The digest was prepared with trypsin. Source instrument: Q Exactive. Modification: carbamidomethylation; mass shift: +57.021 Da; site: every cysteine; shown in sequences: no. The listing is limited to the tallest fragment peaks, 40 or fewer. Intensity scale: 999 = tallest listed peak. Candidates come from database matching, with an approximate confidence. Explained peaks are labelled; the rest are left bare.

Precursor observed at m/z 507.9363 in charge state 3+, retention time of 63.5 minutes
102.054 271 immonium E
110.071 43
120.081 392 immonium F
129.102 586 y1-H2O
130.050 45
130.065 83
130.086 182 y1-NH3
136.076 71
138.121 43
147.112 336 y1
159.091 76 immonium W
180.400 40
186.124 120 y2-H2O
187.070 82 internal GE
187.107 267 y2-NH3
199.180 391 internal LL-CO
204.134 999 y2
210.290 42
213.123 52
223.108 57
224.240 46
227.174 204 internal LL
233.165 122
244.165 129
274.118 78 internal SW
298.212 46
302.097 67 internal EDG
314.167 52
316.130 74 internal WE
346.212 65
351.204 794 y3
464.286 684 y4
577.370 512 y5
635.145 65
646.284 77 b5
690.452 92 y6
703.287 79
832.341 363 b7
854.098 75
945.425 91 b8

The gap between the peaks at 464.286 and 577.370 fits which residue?
The separation is 113.084, consistent with leucine or isoleucine (L/I) at residue mass 113.084.

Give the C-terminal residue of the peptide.
K, that is, lysine.

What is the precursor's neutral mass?
The value is 1520.787 Da, the product of (m/z − 1.00728) and 3.

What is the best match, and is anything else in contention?
KSWEDGELLLFGK
Probability: 0.99

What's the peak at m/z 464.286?
The m/z 464.286 peak is y4, meaning the last 4 residues (LFGK), charge 1+.

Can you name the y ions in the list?
y1, y2, y3, y4, y5 and y6.

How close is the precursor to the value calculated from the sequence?
The expected m/z is 507.9364, making the error -0.3 ppm.